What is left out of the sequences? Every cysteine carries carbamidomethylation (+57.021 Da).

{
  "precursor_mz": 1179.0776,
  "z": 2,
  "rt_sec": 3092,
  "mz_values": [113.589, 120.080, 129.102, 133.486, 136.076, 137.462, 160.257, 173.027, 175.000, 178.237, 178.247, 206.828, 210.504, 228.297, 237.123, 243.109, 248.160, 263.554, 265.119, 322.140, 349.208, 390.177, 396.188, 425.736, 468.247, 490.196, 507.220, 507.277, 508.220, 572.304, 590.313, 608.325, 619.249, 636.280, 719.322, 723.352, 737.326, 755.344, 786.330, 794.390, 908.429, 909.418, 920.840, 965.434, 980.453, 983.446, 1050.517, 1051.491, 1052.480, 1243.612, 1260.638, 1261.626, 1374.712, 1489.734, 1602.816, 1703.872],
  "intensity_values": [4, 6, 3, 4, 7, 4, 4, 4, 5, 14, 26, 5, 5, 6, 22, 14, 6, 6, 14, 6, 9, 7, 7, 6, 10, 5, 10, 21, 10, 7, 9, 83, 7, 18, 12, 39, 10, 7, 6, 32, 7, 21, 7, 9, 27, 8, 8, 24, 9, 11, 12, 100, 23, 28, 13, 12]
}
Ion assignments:
- y2+ +TK, 248.160
- y3+ +T, 349.208
- y5+ +GT, 507.277
- y6+ +T, 608.325
- y7+ +N[Deamidated], 723.352
- y8+ +A, 794.390
- y9+ +D, 909.418
- y10+ +A, 980.453
- y11+ +A, 1051.491
- y13+ +PL, 1261.626
- y14+ +L, 1374.712
- y15+ +D, 1489.734
- y16+ +I, 1602.816
- y17+ +T, 1703.872
- b2+ +TY, 265.119
- b3+ +G, 322.140
- b5+ +GQ, 507.220
- b9+, 983.446
- y1-H2O+, 129.102
- y6-H2O+, 590.313
- y13-H2O+, 1243.612
- b5-NH3+, 490.196
- b6-H2O+, 636.280
- b7-H2O+, 737.326
- b9-H2O+, 965.434
- a2+, 237.123
- internal GGQ, 243.109
- internal GGQF, 390.177
- internal PLAAD, 468.247
- imm. F, 120.080
- imm. Y, 136.076
Top hit: TYGGQFTIDLPLAADAN[Deamidated]TGTTTK (99%)
Mods: deamidation on N17
Precursor error: -1.2 ppm
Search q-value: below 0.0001
Neutral mass: 2356.141 Da
Residues the ladder does not order: T1-Y2, G4-Q5, P11-L12, G19-T20, T22-K23

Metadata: The sample derives from Prevotella intermedia ATCC 25611 = DSM 20706. Sample details: strain: ATCC 25611; medium: brain-heart infusion and tryptic soy broth with hemin, vitamin K and cysteine; time: 24 h growth. Digest: trypsin. The spectra come from Orbitrap Fusion Lumos, and fragmentation was by HCD.